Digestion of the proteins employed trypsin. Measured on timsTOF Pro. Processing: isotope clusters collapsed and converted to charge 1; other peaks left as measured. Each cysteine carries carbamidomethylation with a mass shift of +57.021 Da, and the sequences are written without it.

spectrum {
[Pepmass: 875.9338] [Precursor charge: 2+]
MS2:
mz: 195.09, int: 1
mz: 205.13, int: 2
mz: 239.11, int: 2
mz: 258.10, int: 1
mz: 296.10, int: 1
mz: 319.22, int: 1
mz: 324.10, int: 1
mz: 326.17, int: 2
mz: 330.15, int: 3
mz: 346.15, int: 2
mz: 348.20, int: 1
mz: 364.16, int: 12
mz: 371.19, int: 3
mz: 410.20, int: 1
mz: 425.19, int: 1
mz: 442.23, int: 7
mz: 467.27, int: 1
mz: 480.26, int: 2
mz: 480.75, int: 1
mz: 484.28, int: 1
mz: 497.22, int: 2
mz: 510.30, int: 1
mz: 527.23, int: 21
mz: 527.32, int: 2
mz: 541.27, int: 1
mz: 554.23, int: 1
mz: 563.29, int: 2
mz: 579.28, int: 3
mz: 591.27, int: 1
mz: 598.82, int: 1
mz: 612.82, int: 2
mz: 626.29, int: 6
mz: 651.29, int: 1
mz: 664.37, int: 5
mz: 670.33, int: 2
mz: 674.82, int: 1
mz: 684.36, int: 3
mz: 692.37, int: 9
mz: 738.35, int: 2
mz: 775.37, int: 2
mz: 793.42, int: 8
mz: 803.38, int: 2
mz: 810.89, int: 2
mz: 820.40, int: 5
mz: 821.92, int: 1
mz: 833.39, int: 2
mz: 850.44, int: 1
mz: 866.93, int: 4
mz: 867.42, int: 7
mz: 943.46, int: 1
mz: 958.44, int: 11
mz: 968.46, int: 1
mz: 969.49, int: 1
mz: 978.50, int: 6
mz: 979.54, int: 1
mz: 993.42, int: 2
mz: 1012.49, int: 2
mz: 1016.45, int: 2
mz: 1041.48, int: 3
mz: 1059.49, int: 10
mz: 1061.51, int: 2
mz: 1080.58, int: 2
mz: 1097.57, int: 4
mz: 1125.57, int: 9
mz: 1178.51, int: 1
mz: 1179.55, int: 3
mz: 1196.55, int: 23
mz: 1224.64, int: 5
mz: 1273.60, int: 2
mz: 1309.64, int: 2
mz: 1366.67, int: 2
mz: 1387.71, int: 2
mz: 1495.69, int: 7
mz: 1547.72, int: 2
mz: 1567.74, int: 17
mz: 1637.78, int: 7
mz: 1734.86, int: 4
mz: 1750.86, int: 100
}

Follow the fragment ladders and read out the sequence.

In neutral form, the 2+ precursor at m/z 875.9338 has a mass of 1749.853 Da.

y series, read from the C-terminus, starting from water plus a proton (19.018):
y 364.16: +345.14 = an unresolved gap
y 527.23: +163.07 = Y
y 626.29: +99.06 = V
y 958.44: +332.15 = an unresolved gap
y 1059.49: +101.05 = T
y 1196.55: +137.06 = H
y 1309.64: +113.09 = L/I
y 1366.67: +57.03 = G
y 1495.69: +129.02 = E
y 1637.78: +142.09 = possibly A + A
Taking the last y ion from MH+ leaves 113.08 = L/I

Starting from a proton (1.007), the b series reads from the N-terminus:
b 442.23: +441.22 = an unresolved gap
b 692.37: +250.14 = a gap, perhaps H + L/I
b 793.42: +101.05 = T
b 850.44: +57.02 = G
b 978.50: +128.06 = Q
b 1125.57: +147.07 = F
b 1224.64: +99.07 = V
b 1387.71: +163.07 = Y
Subtracting water and the last b ion from MH+: 345.14 = an unresolved gap

Combined: L[142.09 Da]EGLHTGQFVY[345.14 Da]. These steps give only the mass of each gap. Leu and Ile weigh the same, so both are written L.

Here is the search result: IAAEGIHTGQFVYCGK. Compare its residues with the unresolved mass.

Gap 142.09 -> AA (142.074)
Gap 345.14 -> C[+57.0215]GK (345.147)
The peptide's calculated mass is 1749.851 Da.

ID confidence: 0.99
Identified fragments: 324.10 = internal YC; 346.15 = y3-H2O; 364.16 = y3; 371.19 = internal AEGI; 442.23 = b5; 480.75 = b10-H2O 2+; 527.23 = y4; 563.29 = b11 2+; 612.82 = b12 2+; 626.29 = y5; 664.37 = a7; 674.82 = y12-H2O 2+; 692.37 = b7; 775.37 = y14-NH3 2+; 793.42 = b8; 850.44 = b9; 866.93 = prec-H2O 2+; 867.42 = prec-NH3 2+; 958.44 = y8; 978.50 = b10; 1041.48 = y9-H2O; 1059.49 = y9; 1097.57 = a11; 1125.57 = b11; 1179.55 = y10-NH3; 1196.55 = y10; 1224.64 = b12; 1309.64 = y11; 1366.67 = y12; 1387.71 = b13; 1495.69 = y13; 1547.72 = b14; 1637.78 = y15; 1750.86 = prec